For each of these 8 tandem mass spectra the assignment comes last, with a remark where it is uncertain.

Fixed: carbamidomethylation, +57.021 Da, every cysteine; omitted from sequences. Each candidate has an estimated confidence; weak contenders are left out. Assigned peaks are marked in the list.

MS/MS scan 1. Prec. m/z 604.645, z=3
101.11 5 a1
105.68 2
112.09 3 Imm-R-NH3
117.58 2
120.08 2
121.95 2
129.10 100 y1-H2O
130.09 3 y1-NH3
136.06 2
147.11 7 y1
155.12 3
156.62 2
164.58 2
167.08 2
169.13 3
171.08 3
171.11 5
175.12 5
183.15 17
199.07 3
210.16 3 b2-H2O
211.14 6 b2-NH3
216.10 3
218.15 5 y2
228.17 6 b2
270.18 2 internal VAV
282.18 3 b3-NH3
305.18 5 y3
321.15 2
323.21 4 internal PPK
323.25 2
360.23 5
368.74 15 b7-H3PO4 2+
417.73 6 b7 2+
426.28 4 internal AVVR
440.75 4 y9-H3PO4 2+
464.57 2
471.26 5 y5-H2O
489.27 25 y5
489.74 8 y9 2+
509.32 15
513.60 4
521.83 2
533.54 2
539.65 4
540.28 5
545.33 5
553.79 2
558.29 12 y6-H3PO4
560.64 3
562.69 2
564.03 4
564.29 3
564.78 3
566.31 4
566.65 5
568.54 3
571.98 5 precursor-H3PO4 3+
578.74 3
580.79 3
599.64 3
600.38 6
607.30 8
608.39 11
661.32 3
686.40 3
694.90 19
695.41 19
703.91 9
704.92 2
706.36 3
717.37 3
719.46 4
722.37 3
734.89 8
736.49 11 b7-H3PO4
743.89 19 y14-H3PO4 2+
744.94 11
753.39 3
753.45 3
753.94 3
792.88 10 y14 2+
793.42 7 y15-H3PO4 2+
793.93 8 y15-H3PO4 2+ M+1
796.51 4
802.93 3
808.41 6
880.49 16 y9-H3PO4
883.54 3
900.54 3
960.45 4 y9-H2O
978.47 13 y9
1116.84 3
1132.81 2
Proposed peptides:
* KVAVVRT(ph)PPKS(ph)PSSAK | very likely
* KVAVRVT(ph)PPKS(ph)PSSAK | long shot

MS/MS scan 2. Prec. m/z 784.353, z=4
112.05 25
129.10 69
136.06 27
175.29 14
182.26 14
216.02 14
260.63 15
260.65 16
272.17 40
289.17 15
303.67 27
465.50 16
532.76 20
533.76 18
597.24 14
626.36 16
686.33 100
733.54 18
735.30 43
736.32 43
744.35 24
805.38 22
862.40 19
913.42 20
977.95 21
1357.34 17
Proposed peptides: no confident match

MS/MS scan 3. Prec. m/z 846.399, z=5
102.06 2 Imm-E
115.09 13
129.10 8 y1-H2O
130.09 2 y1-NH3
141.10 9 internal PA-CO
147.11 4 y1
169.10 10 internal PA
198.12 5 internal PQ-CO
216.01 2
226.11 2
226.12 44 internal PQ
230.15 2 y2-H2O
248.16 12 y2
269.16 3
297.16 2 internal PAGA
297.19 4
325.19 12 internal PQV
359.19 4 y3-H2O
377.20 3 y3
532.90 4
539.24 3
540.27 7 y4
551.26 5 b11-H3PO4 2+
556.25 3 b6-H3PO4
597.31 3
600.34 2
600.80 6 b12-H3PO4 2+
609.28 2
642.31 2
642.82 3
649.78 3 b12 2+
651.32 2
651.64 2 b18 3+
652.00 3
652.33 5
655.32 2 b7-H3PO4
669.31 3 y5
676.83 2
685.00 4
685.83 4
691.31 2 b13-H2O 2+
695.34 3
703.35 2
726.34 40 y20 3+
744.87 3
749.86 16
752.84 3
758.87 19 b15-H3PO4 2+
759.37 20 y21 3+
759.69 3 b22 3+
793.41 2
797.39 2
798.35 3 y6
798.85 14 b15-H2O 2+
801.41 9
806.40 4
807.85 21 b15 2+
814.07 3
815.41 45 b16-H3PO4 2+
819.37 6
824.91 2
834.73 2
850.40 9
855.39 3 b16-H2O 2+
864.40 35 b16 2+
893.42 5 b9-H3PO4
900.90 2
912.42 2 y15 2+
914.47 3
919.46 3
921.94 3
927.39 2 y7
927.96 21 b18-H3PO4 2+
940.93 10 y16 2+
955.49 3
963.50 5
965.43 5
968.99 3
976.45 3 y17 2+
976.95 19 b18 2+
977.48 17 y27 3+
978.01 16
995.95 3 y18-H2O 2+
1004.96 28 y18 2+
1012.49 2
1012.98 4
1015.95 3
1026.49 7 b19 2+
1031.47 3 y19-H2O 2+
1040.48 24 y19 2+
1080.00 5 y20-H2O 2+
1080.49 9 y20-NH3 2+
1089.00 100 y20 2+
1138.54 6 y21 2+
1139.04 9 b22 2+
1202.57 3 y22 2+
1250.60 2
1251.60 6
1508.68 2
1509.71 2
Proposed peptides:
* AGSRS(ph)DVTHHAVTSQLPQVPAGAGSRPIGEQEEEEYETK | toss-up
* AGS(ph)RSDVTHHAVTSQLPQVPAGAGSRPIGEQEEEEYETK | long shot
* AGSRSDVT(ph)HHAVTSQLPQVPAGAGSRPIGEQEEEEYETK | long shot

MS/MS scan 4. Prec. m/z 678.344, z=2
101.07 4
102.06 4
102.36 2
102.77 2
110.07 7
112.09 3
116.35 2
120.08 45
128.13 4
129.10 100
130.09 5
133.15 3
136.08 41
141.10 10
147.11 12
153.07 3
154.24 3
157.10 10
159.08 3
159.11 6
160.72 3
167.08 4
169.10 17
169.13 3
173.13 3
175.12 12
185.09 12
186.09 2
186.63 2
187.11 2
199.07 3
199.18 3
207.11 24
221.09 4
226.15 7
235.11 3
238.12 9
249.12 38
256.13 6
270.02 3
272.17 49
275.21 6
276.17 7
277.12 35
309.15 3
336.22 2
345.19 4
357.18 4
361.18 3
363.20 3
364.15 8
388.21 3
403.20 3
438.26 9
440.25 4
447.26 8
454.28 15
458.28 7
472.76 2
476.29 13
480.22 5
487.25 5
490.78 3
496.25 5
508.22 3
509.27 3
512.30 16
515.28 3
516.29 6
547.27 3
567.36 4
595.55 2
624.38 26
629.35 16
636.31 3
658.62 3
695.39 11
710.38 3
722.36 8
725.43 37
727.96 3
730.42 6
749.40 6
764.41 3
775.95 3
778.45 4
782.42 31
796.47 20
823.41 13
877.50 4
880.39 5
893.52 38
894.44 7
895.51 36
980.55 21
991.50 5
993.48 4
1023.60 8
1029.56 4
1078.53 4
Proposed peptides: unidentified

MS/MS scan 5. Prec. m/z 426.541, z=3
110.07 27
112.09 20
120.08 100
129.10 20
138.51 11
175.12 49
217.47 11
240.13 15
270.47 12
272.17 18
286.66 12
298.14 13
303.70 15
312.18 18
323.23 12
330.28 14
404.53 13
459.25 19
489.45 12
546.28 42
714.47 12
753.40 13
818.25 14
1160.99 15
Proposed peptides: unknown

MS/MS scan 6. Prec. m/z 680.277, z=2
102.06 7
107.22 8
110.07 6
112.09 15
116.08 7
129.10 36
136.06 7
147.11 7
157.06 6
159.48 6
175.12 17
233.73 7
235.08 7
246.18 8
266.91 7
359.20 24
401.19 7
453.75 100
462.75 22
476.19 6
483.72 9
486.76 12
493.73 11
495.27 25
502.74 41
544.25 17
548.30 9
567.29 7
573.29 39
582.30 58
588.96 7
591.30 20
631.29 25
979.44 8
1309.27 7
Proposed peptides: none found

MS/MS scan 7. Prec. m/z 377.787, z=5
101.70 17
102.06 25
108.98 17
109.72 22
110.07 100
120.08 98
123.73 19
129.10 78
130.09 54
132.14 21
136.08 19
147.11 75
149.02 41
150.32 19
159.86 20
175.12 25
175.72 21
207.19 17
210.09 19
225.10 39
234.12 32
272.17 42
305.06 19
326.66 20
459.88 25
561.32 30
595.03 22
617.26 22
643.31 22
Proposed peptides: none found

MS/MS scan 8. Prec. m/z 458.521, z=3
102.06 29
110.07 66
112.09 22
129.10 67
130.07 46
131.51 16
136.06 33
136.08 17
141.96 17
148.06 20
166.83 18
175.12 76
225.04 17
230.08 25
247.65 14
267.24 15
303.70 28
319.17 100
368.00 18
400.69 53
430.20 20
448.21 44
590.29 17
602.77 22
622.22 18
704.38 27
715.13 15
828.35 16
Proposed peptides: no confident match

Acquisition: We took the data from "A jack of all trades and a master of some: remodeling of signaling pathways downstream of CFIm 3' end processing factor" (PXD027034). The analysed material came from Homo sapiens. Instrument of acquisition: Q Exactive HF.